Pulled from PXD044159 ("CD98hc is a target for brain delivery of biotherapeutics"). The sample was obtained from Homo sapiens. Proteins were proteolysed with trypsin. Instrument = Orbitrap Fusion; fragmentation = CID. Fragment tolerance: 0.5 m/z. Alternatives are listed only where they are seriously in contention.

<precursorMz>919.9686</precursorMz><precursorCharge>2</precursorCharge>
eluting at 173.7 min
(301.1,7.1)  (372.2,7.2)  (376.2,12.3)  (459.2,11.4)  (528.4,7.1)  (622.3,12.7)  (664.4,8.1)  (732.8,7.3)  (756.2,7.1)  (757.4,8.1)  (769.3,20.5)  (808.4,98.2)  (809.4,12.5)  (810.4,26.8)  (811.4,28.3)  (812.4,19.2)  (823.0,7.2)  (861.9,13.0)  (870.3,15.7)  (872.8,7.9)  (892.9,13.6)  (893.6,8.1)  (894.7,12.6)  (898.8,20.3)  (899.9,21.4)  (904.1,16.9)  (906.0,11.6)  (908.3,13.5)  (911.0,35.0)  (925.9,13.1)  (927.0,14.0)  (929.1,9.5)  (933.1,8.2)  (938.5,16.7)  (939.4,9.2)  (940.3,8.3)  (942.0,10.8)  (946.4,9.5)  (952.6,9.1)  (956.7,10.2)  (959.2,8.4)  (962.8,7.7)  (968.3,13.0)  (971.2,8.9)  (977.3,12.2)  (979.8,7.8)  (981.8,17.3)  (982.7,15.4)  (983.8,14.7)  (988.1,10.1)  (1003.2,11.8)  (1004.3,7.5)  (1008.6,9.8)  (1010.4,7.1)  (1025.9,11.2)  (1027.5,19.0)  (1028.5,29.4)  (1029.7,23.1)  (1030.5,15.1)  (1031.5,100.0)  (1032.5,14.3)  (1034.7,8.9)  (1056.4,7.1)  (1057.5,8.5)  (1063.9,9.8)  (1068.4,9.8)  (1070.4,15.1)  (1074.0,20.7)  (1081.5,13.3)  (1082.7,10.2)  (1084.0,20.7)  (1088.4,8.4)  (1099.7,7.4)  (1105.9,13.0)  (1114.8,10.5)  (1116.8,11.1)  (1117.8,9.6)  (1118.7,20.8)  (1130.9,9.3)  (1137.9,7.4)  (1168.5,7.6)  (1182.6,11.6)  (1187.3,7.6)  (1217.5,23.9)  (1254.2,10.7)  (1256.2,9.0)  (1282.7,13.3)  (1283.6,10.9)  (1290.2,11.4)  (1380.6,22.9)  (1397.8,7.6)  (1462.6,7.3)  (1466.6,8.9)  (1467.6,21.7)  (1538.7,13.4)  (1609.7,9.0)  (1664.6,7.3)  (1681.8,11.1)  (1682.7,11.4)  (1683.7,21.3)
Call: (tmt)-AASYFFDGSGYAVVR
Probability correct: 0.99
Chemical formula: C83[13C]4H124N19[15N]O24
Monoisotopic mass: 1837.9202 Da
Intensity explained: 32%
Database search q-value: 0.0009
Protein: Laminin subunit alpha-4 (LAMA4, Q16363)
Residues: 1047-1061
Taxon: Homo sapiens
Measured neutral mass: 1837.923 Da
Residues the ladder does not order: F6-D7, G10-A12
Assigned peaks: 664.4 is y6, 376.2 is y7++, 808.4 is y8, 1217.5 is y11, 1380.6 is y12, 1467.6 is y13, 1538.7 is y14, 301.1 is b1, 372.2 is b2, 459.2 is b3, 622.3 is b4, 769.3 is b5, 1031.5 is b7, 1088.4 is b8, 1466.6 is b12, 1664.6 is b14, 1070.4 is y10 or b8-H2O, 911.0 is p-H2O++, 809.4 is y8 iso1, 1032.5 is b7 iso1